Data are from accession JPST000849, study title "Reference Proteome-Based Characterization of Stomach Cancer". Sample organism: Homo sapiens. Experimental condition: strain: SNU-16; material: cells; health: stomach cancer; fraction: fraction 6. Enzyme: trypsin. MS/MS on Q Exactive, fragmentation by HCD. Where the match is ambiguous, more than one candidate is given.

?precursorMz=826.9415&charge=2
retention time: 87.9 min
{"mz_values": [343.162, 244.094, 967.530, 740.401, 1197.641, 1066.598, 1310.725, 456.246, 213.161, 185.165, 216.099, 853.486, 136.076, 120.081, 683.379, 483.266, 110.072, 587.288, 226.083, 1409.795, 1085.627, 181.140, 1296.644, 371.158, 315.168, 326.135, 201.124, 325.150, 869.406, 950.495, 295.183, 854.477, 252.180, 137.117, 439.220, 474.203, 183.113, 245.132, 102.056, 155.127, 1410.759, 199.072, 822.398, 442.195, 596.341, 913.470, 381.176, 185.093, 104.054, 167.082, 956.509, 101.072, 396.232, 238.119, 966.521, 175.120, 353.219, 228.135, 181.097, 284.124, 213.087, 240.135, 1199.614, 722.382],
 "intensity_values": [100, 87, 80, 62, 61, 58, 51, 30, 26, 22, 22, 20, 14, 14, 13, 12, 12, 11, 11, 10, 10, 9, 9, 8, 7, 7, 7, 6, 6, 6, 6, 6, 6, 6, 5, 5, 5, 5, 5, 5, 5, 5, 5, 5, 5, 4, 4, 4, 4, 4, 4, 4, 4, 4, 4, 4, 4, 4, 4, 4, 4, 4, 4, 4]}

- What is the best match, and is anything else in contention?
  NEVLMVNIGSLSTGGR(+6) (99%)

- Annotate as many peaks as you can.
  {"b3": 343.162, "b2": 244.094, "y10": 967.530, "y8": 740.401, "y12": 1197.641, "y11": 1066.598, "y13": 1310.725, "b4": 456.246, "int VL": 213.161, "int VL-CO": 185.165, "a2": 216.099, "y9": 853.486, "y7": 683.379, "y5": 483.266, "b5": 587.288, "b2-H2O": 226.083, "y14": 1409.795, "y1": 181.140, "a3": 315.168, "b3-NH3": 326.135, "int SL": 201.124, "b3-H2O": 325.150, "y10-NH3": 950.495, "y3": 295.183, "b4-NH3": 439.220, "int SL-H2O": 183.113, "int LM": 245.132, "immonium E": 102.056, "immonium M": 104.054, "y4": 396.232, "int NI": 228.135}

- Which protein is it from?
  Eukaryotic translation initiation factor 2 subunit 3B (EIF2S3B, Q2VIR3), residues 401 to 416; number of other genes with the same peptide: 1.

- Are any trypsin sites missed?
  It has none.